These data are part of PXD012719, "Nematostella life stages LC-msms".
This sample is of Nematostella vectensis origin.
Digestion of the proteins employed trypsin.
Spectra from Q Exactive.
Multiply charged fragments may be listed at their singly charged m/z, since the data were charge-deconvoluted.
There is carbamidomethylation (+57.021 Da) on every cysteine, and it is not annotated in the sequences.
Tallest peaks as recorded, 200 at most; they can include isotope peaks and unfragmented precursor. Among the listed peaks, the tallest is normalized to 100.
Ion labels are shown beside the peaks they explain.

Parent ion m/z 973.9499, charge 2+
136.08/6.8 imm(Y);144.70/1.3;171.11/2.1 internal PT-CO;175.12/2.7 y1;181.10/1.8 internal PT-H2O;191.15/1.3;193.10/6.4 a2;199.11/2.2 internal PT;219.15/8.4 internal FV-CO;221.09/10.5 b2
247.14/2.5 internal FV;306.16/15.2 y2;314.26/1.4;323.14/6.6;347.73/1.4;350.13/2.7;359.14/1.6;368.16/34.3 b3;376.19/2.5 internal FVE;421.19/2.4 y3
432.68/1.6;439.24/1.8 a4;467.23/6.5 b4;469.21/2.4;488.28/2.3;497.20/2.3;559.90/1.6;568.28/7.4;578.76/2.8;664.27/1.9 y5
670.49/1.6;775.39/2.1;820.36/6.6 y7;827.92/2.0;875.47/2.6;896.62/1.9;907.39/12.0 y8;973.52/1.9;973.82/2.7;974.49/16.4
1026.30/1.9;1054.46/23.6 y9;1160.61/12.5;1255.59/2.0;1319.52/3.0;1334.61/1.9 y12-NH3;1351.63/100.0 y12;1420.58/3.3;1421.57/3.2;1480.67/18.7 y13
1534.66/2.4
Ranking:
1. GYFVEPTVFSGVQDDMR - 0.99
Molecular formula: C87H127N21O28S; Monoisotopic mass: 1945.8880 Da; Mass error: -1.4 ppm; Intensity explained: 74%; Backbone bonds with an ion: 11 of 16; Residues the ladder does not order: G1-Y2, P6-V8, G11-V12, Q13-D14